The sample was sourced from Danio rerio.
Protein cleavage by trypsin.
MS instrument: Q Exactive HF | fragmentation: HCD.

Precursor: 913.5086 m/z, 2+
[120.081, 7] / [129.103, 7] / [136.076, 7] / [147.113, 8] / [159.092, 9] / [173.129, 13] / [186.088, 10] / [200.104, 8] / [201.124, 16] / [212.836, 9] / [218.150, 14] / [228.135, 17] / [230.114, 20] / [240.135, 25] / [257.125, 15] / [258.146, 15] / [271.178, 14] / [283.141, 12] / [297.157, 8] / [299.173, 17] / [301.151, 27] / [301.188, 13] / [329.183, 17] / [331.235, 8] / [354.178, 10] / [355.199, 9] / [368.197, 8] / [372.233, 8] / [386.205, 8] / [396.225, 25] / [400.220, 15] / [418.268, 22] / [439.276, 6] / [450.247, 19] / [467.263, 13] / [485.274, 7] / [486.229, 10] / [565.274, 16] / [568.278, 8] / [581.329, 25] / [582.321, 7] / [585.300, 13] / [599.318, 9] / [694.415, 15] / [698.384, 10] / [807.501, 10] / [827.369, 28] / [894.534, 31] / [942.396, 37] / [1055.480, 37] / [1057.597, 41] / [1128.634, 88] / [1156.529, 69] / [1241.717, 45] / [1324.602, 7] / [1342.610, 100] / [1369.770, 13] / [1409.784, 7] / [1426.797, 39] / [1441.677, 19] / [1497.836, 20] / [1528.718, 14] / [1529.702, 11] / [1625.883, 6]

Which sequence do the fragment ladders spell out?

With a charge of 2+, the precursor at m/z 913.5086 amounts to 1825.003 Da as a neutral molecule.

Take water plus a proton (19.018) as the start and read the y series from the C-terminus:
y1 147.113: +128.095 = K
y2 218.150: +71.037 = A
y3 331.235: +113.085 = L/I
y4 418.268: +87.033 = S
y5 581.329: +163.061 = Y
y6 694.415: +113.086 = L/I
y7 807.501: +113.086 = L/I
y8 894.534: +87.033 = S
y9 1057.597: +163.063 = Y
y10 1128.634: +71.037 = A
y11 1241.717: +113.083 = L/I
y12 1369.770: +128.053 = Q
y13 1426.797: +57.027 = G
y14 1497.836: +71.039 = A
y? 1625.883: +128.047 = a gap consistent with Q, or A + G
Last y ion to MH+: 200.13 = a gap consistent with L/I + S, or T + V

b series, reading in from the N-terminus, initial value a proton (1.007):
b2 201.124: +200.117 = a gap consistent with L/I + S, or T + V
b3 258.146: +57.022 = G
b4 329.183: +71.037 = A
b5 400.220: +71.037 = A
b7 585.300: +185.080 = a gap consistent with A + N, or G + Q
b8 698.384: +113.084 = L/I

These steps get as far as [200.117 Da]GAAGQLAYSLLYSLAK, leaving the gaps open. Any L could be I.

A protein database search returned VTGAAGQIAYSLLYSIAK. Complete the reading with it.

VT weighs 200.116, for the gap of 200.117.
Whole peptide: calculated 1824.999 Da, measured 1825.003.

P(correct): 0.99
Interpreted peaks: 129.103 -> y1-H2O, 136.076 -> Y immonium, 147.113 -> y1, 173.129 -> a2, 186.088 -> int GQ, 200.104 -> int GAA, 201.124 -> b2, 218.150 -> y2, 230.114 -> int TGA, 240.135 -> b3-H2O, 257.125 -> int AGQ, 258.146 -> b3, 299.173 -> int GQI, 301.151 -> int TGAA, 301.188 -> a4, 329.183 -> b4, 331.235 -> y3, 400.220 -> b5, 418.268 -> y4, 568.278 -> b7-NH3, 581.329 -> y5, 585.300 -> b7, 694.415 -> y6, 698.384 -> b8, 807.501 -> y7, 894.534 -> y8, 1057.597 -> y9, 1128.634 -> y10, 1241.717 -> y11, 1369.770 -> y12, 1426.797 -> y13, 1497.836 -> y14, 1625.883 -> y16